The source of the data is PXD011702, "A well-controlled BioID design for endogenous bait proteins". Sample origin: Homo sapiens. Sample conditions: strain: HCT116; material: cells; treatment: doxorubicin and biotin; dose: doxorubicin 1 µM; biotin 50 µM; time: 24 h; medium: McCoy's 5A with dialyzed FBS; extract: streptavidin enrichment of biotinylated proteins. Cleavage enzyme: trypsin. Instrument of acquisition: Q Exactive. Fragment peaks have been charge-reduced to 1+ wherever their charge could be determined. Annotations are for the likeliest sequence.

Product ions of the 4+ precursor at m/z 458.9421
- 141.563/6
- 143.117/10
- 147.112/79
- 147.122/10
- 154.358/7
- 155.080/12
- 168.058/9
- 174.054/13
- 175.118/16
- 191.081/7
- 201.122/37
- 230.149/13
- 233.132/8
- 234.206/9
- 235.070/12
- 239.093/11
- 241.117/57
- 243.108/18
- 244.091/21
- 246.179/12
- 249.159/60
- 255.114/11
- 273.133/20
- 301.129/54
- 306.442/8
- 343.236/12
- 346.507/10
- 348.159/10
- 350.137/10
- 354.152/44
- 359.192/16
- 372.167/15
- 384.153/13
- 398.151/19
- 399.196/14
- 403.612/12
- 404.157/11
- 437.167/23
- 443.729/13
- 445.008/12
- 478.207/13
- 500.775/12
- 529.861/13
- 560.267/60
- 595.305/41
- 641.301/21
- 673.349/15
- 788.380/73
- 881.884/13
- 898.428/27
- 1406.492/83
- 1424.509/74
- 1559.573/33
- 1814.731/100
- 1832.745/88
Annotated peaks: y1+ +K at 147.112, y2+ +V at 246.179, y5+ +ADY at 595.305, y8++ +PGH at 443.729, b2+ +HY at 301.129, b3+ +A at 372.167, b4++ +H at 255.114, b11+++ at 437.167, b12+ +D at 1424.509, b13+++ +Y at 529.861, b3-H2O+ at 354.152, b12-H2O+ at 1406.492, a2+ at 273.133, prec+ at 1832.745, internal PGHAD at 478.207
Peptide call: HYAHTDC[+119.0041]PGHADYVK - 85%; alternatively another sequence or form - 15%
PTMs: cysteinylation on C7
Elemental formula: C78H109N23O25S2
Precursor error: -0.7 ppm
Protein match: Elongation factor Tu, mitochondrial (TUFM, P49411)
Position in protein: 124-138
Precursor neutral mass: 1831.739 Da
Order taken from the database: H1-Y2, T5-C7, P8-H10